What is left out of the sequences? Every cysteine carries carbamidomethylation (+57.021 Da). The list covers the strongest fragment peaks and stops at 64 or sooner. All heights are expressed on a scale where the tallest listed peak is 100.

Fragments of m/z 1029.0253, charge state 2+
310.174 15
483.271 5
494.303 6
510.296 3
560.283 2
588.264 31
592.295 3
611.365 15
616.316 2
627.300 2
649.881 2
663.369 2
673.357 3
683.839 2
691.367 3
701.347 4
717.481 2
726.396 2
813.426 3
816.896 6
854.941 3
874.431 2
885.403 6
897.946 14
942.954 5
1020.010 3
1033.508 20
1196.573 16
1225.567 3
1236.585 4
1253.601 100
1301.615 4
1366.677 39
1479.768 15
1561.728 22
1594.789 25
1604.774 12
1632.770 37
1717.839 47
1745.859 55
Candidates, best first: {"VYSIDLIGYGYSDKPNPR": "99%"}
Modified residues: none
Mass error: +4.6 ppm
Bond coverage: 11 of 17
Observed mass: 2056.036 Da
Residues whose order the peaks leave open: V1-Y2, S3-I4, G10-Y11, P15-R18
Interpreted peaks:
1253.601,y11
1366.677,y12
1594.789,y14
1033.508,y9
1196.573,y10
611.365,y5
1479.768,y13
897.946,y16 2+
483.271,y4
1236.585,y11-NH3
813.426,y7
673.357,b6-H2O
1020.010,p-H2O 2+
691.367,b6
627.300,y11 2+
683.839,y12 2+
726.396,y6
663.369,a6

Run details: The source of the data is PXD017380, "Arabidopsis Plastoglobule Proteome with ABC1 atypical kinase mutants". Organism of origin: Arabidopsis thaliana. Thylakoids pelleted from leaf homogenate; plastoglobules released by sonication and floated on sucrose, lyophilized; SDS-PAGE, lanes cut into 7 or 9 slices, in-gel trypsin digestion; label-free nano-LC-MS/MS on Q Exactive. Recorded for this sample: strain: Col-0; time: 2.5 weeks growth; medium: soil, 16 hour photoperiod. enzyme=trypsin. Mass spectrometer: Q Exactive.